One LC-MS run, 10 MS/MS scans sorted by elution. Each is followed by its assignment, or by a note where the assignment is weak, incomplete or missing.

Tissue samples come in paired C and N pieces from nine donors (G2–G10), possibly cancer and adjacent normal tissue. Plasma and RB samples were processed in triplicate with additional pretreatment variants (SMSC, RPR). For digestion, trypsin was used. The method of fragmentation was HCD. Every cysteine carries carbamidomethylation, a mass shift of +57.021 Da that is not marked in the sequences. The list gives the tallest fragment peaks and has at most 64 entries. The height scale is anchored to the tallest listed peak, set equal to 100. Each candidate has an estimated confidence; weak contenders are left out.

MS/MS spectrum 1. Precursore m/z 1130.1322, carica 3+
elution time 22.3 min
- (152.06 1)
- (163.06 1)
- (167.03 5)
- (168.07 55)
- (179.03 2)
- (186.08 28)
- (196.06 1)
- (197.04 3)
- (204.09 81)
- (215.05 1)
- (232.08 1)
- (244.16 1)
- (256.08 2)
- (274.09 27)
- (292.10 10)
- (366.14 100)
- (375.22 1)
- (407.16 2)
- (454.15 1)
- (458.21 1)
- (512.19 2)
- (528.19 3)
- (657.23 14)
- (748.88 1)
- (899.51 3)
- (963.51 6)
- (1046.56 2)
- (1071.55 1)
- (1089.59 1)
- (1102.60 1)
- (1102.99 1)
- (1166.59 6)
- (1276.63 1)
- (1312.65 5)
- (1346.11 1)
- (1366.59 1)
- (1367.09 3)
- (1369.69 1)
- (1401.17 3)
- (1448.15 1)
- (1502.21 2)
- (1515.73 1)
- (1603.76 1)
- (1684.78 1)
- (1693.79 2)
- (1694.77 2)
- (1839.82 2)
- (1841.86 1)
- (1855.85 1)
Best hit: unknown

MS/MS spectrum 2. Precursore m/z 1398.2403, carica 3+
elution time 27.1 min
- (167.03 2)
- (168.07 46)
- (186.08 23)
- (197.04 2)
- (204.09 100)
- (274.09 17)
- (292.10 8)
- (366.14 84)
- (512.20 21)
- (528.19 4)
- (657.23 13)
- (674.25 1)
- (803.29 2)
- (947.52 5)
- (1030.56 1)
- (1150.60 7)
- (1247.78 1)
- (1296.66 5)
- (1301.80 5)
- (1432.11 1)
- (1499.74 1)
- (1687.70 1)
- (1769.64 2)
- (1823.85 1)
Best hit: unassigned

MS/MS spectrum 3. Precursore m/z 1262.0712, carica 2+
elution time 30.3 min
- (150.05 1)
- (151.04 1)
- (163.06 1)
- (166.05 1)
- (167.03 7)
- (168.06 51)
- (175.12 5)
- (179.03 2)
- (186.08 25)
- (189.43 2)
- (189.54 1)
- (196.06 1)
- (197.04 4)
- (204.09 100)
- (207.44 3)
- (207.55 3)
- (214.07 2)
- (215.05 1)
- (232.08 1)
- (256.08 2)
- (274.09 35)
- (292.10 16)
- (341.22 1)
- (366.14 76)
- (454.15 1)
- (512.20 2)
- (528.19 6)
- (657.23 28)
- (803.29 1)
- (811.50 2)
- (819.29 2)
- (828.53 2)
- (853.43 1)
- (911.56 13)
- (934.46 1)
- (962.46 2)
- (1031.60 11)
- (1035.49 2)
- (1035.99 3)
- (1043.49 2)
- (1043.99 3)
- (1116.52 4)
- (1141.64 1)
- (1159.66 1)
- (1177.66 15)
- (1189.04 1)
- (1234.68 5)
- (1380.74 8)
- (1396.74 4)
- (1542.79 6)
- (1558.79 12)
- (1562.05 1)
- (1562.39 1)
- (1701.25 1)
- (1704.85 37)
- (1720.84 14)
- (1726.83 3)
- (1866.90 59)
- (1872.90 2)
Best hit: LLN[+1694.6027]LTVR (very likely, 90%)
Molecular formula: C102H175N15O57 | Calculated mass: 2522.1256 Da | Intensity explained: 69%
Peak annotations:
- (150.05 1) (?)
- (151.04 1) (?)
- (163.06 1) (?)
- (166.05 1) (?)
- (167.03 7) (?)
- (168.06 51) (HexNAc-2H2O)
- (175.12 5) (y1+)
- (179.03 2) (?)
- (186.08 25) (HexNAc-H2O)
- (189.43 2) (?)
- (189.54 1) (?)
- (196.06 1) (?)
- (197.04 4) (?)
- (204.09 100) (HexNAc)
- (207.44 3) (?)
- (207.55 3) (?)
- (214.07 2) (?)
- (215.05 1) (?)
- (232.08 1) (?)
- (256.08 2) (?)
- (274.09 35) (NeuAc-H2O)
- (292.10 16) (NeuAc)
- (341.22 1) (b3+)
- (366.14 76) (HexHexNAc)
- (454.15 1) (?)
- (512.20 2) (HexHexNAcFuc)
- (528.19 6) (Hex2HexNAc)
- (657.23 28) (HexHexNAcNeuAc)
- (803.29 1) (?)
- (811.50 2) (?)
- (819.29 2) (?)
- (828.53 2) (Y0+)
- (853.43 1) (?)
- (911.56 13) (?)
- (934.46 1) (?)
- (962.46 2) (?)
- (1031.60 11) (Y1+)
- (1035.49 2) (?)
- (1035.99 3) (?)
- (1043.49 2) (?)
- (1043.99 3) (?)
- (1116.52 4) (?)
- (1141.64 1) (?)
- (1159.66 1) (?)
- (1177.66 15) (Y1+Fuc+)
- (1189.04 1) (?)
- (1234.68 5) (Y2+)
- (1380.74 8) (Y2+Fuc+)
- (1396.74 4) (Y3+)
- (1542.79 6) (?)
- (1558.79 12) (Y4+)
- (1562.05 1) (?)
- (1562.39 1) (?)
- (1701.25 1) (?)
- (1704.85 37) (?)
- (1720.84 14) (Y5+)
- (1726.83 3) (?)
- (1866.90 59) (?)
- (1872.90 2) (?)

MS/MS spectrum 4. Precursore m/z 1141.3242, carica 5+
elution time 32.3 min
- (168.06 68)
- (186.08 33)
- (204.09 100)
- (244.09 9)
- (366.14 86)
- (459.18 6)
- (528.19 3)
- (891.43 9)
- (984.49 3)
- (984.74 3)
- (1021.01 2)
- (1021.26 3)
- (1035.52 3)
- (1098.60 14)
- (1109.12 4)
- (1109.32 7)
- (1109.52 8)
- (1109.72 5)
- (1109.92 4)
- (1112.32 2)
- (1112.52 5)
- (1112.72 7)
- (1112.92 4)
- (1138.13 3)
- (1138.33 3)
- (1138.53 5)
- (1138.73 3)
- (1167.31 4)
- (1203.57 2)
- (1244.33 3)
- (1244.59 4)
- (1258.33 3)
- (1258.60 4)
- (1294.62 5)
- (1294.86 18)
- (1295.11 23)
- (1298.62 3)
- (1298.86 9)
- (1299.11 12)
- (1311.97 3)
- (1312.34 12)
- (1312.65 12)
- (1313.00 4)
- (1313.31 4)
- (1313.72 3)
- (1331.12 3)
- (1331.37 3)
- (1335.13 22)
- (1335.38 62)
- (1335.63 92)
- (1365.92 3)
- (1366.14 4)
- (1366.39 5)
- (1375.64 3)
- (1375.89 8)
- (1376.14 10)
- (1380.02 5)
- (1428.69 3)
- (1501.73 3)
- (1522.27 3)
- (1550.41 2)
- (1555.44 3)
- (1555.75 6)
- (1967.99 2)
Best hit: no reliable match

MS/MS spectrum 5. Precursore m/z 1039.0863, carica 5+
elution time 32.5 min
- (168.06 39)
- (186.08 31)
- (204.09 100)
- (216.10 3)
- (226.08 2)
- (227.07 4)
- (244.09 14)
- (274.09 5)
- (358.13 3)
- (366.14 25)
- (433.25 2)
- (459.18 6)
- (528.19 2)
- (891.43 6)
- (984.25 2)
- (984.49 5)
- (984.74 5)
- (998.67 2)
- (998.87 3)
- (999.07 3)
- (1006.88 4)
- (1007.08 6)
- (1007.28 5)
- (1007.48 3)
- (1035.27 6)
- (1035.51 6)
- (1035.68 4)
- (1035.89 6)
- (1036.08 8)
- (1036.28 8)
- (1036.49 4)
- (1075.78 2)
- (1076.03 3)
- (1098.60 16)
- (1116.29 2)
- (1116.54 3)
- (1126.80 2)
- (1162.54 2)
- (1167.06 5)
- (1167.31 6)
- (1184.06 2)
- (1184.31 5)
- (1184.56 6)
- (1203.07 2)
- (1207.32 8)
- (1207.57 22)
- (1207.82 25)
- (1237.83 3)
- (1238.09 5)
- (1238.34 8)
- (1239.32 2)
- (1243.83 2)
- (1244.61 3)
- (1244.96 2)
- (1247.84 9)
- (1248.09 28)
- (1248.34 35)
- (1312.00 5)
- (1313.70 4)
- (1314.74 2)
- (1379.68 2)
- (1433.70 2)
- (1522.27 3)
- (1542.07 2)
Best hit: no confident match

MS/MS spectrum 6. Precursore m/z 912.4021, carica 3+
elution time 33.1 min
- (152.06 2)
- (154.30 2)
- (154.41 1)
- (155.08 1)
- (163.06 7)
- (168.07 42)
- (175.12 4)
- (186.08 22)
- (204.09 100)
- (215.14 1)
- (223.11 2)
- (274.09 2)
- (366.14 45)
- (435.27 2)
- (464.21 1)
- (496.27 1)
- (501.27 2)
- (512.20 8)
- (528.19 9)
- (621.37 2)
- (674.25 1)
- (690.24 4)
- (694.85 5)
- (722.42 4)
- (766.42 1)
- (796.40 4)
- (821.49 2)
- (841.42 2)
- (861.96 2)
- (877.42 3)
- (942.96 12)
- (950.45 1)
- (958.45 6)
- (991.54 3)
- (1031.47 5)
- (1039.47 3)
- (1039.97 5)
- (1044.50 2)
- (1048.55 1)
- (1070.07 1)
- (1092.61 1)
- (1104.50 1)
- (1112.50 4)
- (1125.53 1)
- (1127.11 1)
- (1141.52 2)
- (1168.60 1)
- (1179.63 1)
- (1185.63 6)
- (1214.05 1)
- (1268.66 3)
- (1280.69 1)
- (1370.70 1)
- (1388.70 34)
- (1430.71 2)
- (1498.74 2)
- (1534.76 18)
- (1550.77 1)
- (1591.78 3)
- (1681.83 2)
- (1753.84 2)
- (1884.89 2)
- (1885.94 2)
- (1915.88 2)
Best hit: SYNVTSVLFR plus an N-glycan near 1550 Da; its composition is open (very likely, 90%)
Peak annotations:
- (152.06 2) (?)
- (154.30 2) (?)
- (154.41 1) (?)
- (155.08 1) (?)
- (163.06 7) (?)
- (168.07 42) (HexNAc-2H2O)
- (175.12 4) (y1+)
- (186.08 22) (HexNAc-H2O)
- (204.09 100) (HexNAc)
- (215.14 1) (?)
- (223.11 2) (a2+)
- (274.09 2) (?)
- (366.14 45) (HexHexNAc)
- (435.27 2) (y3+)
- (464.21 1) (b4+)
- (496.27 1) (?)
- (501.27 2) (?)
- (512.20 8) (HexHexNAcFuc)
- (528.19 9) (Hex2HexNAc)
- (621.37 2) (y5+)
- (674.25 1) (?)
- (690.24 4) (?)
- (694.85 5) (Y1++)
- (722.42 4) (y6+)
- (766.42 1) (?)
- (796.40 4) (Y2++)
- (821.49 2) (y7+)
- (841.42 2) (?)
- (861.96 2) (?)
- (877.42 3) (Y3++)
- (942.96 12) (?)
- (950.45 1) (?)
- (958.45 6) (Y4++)
- (991.54 3) (?)
- (1031.47 5) (?)
- (1039.47 3) (Y5++)
- (1039.97 5) (Y5++ 13C)
- (1044.50 2) (?)
- (1048.55 1) (?)
- (1070.07 1) (?)
- (1092.61 1) (?)
- (1104.50 1) (?)
- (1112.50 4) (?)
- (1125.53 1) (?)
- (1127.11 1) (?)
- (1141.52 2) (?)
- (1168.60 1) (?)
- (1179.63 1) (?)
- (1185.63 6) (Y0+)
- (1214.05 1) (?)
- (1268.66 3) (?)
- (1280.69 1) (?)
- (1370.70 1) (?)
- (1388.70 34) (Y1+)
- (1430.71 2) (?)
- (1498.74 2) (?)
- (1534.76 18) (Y1+Fuc+)
- (1550.77 1) (?)
- (1591.78 3) (Y2+)
- (1681.83 2) (?)
- (1753.84 2) (Y3+)
- (1884.89 2) (?)
- (1885.94 2) (?)
- (1915.88 2) (Y4+)

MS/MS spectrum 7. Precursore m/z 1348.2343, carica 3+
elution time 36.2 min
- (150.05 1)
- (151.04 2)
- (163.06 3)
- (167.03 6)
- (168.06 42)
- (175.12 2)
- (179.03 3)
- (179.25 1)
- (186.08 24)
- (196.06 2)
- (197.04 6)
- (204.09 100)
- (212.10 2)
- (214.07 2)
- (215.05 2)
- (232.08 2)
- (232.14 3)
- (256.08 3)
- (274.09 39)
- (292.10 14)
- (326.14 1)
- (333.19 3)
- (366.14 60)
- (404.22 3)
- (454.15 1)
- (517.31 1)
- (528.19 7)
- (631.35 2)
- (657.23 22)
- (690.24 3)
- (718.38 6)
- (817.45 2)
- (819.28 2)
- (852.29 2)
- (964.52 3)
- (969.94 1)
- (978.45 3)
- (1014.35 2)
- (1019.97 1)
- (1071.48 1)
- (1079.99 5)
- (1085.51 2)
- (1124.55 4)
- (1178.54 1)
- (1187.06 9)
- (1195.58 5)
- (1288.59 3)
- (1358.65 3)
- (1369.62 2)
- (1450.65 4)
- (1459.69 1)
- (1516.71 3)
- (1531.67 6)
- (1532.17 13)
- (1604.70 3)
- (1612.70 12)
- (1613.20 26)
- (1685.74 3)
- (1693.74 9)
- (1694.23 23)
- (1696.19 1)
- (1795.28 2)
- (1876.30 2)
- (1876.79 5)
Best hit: ITPNNN[+1872.6505]GTYACFVSNLATGR (very likely, 90%)
Molecular formula: C163H260N32O84S | Calculated mass: 4041.6778 Da | Intensity explained: 75%
Peak annotations:
- (150.05 1) (?)
- (151.04 2) (?)
- (163.06 3) (?)
- (167.03 6) (?)
- (168.06 42) (HexNAc-2H2O)
- (175.12 2) (y1+)
- (179.03 3) (?)
- (179.25 1) (?)
- (186.08 24) (HexNAc-H2O)
- (196.06 2) (?)
- (197.04 6) (?)
- (204.09 100) (HexNAc)
- (212.10 2) (internal PN)
- (214.07 2) (?)
- (215.05 2) (?)
- (232.08 2) (?)
- (232.14 3) (y2+)
- (256.08 3) (?)
- (274.09 39) (NeuAc-H2O)
- (292.10 14) (NeuAc)
- (326.14 1) (internal PNN)
- (333.19 3) (y3+)
- (366.14 60) (HexHexNAc)
- (404.22 3) (y4+)
- (454.15 1) (?)
- (517.31 1) (y5+)
- (528.19 7) (Hex2HexNAc)
- (631.35 2) (y6+)
- (657.23 22) (HexHexNAcNeuAc)
- (690.24 3) (?)
- (718.38 6) (y7+)
- (817.45 2) (y8+)
- (819.28 2) (?)
- (852.29 2) (?)
- (964.52 3) (y9+)
- (969.94 1) (y18-NH3++)
- (978.45 3) (y18++)
- (1014.35 2) (?)
- (1019.97 1) (y19-H2O++)
- (1071.48 1) (?)
- (1079.99 5) (?)
- (1085.51 2) (Y0++)
- (1124.55 4) (y10+)
- (1178.54 1) (?)
- (1187.06 9) (Y1++)
- (1195.58 5) (y11+)
- (1288.59 3) (Y2++)
- (1358.65 3) (y12+)
- (1369.62 2) (Y3++)
- (1450.65 4) (Y4++)
- (1459.69 1) (y13+)
- (1516.71 3) (y14+)
- (1531.67 6) (Y5++)
- (1532.17 13) (Y5++ 13C)
- (1604.70 3) (?)
- (1612.70 12) (?)
- (1613.20 26) (?)
- (1685.74 3) (?)
- (1693.74 9) (?)
- (1694.23 23) (?)
- (1696.19 1) (?)
- (1795.28 2) (?)
- (1876.30 2) (?)
- (1876.79 5) (?)

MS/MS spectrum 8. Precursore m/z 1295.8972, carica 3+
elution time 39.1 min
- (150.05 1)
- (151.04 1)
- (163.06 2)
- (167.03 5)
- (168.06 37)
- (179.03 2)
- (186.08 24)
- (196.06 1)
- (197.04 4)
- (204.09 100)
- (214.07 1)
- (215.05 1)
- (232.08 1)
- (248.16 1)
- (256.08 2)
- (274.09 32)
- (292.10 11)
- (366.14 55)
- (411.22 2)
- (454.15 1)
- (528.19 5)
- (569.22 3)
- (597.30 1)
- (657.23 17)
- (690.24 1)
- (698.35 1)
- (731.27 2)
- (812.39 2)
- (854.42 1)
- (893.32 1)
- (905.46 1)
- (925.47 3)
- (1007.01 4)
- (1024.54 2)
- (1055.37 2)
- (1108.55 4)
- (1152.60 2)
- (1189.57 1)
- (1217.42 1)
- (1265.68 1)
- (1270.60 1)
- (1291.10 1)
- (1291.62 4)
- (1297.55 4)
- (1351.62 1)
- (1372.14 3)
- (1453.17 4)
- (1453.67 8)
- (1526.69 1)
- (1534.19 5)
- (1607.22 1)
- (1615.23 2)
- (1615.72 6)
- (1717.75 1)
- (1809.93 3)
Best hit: LN[+2075.7299]DTTLQVLNTWYTK (very likely, 90%)
Molecular formula: C161H257N25O84 | Calculated mass: 3884.6607 Da | Intensity explained: 80%
Peak annotations:
- (150.05 1) (?)
- (151.04 1) (?)
- (163.06 2) (?)
- (167.03 5) (?)
- (168.06 37) (HexNAc-2H2O)
- (179.03 2) (?)
- (186.08 24) (HexNAc-H2O)
- (196.06 1) (?)
- (197.04 4) (?)
- (204.09 100) (HexNAc)
- (214.07 1) (?)
- (215.05 1) (?)
- (232.08 1) (?)
- (248.16 1) (y2+)
- (256.08 2) (?)
- (274.09 32) (NeuAc-H2O)
- (292.10 11) (NeuAc)
- (366.14 55) (HexHexNAc)
- (411.22 2) (y3+)
- (454.15 1) (?)
- (528.19 5) (Hex2HexNAc)
- (569.22 3) (?)
- (597.30 1) (y4+)
- (657.23 17) (HexHexNAcNeuAc)
- (690.24 1) (?)
- (698.35 1) (y5+)
- (731.27 2) (?)
- (812.39 2) (y6+)
- (854.42 1) (?)
- (893.32 1) (?)
- (905.46 1) (Y0++)
- (925.47 3) (y7+)
- (1007.01 4) (Y1++)
- (1024.54 2) (y8+)
- (1055.37 2) (?)
- (1108.55 4) (Y2++)
- (1152.60 2) (y9+)
- (1189.57 1) (Y3++)
- (1217.42 1) (?)
- (1265.68 1) (y10+)
- (1270.60 1) (Y4++)
- (1291.10 1) (?)
- (1291.62 4) (?)
- (1297.55 4) (?)
- (1351.62 1) (Y5++)
- (1372.14 3) (?)
- (1453.17 4) (?)
- (1453.67 8) (?)
- (1526.69 1) (?)
- (1534.19 5) (?)
- (1607.22 1) (?)
- (1615.23 2) (?)
- (1615.72 6) (?)
- (1717.75 1) (?)
- (1809.93 3) (Y0+)

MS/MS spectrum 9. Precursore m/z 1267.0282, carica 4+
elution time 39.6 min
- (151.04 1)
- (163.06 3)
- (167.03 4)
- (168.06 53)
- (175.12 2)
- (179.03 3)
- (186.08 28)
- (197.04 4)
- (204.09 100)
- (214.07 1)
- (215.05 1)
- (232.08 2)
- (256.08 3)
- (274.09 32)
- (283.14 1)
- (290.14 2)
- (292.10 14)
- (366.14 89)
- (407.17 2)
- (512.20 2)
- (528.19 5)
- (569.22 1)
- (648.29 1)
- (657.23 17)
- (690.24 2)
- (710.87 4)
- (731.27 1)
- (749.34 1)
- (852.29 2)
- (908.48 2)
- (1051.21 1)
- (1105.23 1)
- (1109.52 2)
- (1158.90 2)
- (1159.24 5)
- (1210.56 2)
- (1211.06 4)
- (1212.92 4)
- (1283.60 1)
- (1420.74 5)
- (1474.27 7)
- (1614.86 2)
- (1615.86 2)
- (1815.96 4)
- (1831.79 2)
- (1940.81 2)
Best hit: none found

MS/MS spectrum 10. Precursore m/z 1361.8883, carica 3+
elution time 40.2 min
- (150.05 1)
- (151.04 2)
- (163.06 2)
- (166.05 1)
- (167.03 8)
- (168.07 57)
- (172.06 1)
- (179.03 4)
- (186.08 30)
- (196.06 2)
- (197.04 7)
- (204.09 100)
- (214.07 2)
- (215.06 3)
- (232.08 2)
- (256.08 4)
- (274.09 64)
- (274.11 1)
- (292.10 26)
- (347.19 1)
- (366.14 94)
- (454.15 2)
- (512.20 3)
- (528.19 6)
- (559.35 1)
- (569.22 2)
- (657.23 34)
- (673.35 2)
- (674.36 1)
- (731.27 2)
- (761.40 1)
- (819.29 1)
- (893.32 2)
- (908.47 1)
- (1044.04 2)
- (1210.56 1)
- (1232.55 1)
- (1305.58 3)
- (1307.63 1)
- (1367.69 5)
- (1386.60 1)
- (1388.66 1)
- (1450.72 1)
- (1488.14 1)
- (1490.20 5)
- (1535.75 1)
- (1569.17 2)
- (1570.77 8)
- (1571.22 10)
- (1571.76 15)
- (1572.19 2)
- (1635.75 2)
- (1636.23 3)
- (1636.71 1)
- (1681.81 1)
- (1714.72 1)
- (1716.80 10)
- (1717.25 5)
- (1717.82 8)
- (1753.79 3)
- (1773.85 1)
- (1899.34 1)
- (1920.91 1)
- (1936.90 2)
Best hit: N[+2715.9626]MTLFSDLVAEK (very likely, 90%)
Molecular formula: C164H267N21O95S | Calculated mass: 4082.6428 Da | Intensity explained: 76%
Peak annotations:
- (150.05 1) (?)
- (151.04 2) (?)
- (163.06 2) (?)
- (166.05 1) (?)
- (167.03 8) (?)
- (168.07 57) (HexNAc-2H2O)
- (172.06 1) (?)
- (179.03 4) (?)
- (186.08 30) (HexNAc-H2O)
- (196.06 2) (?)
- (197.04 7) (?)
- (204.09 100) (HexNAc)
- (214.07 2) (?)
- (215.06 3) (?)
- (232.08 2) (?)
- (256.08 4) (?)
- (274.09 64) (NeuAc-H2O)
- (274.11 1) (?)
- (292.10 26) (NeuAc)
- (347.19 1) (y3+)
- (366.14 94) (HexHexNAc)
- (454.15 2) (?)
- (512.20 3) (HexHexNAcFuc)
- (528.19 6) (Hex2HexNAc)
- (559.35 1) (y5+)
- (569.22 2) (?)
- (657.23 34) (HexHexNAcNeuAc)
- (673.35 2) (?)
- (674.36 1) (y6+)
- (731.27 2) (?)
- (761.40 1) (y7+)
- (819.29 1) (?)
- (893.32 2) (?)
- (908.47 1) (y8+)
- (1044.04 2) (?)
- (1210.56 1) (?)
- (1232.55 1) (?)
- (1305.58 3) (?)
- (1307.63 1) (?)
- (1367.69 5) (Y0+)
- (1386.60 1) (?)
- (1388.66 1) (?)
- (1450.72 1) (?)
- (1488.14 1) (?)
- (1490.20 5) (?)
- (1535.75 1) (?)
- (1569.17 2) (?)
- (1570.77 8) (Y1+)
- (1571.22 10) (?)
- (1571.76 15) (?)
- (1572.19 2) (?)
- (1635.75 2) (?)
- (1636.23 3) (?)
- (1636.71 1) (?)
- (1681.81 1) (?)
- (1714.72 1) (?)
- (1716.80 10) (?)
- (1717.25 5) (?)
- (1717.82 8) (?)
- (1753.79 3) (?)
- (1773.85 1) (Y2+)
- (1899.34 1) (?)
- (1920.91 1) (?)
- (1936.90 2) (?)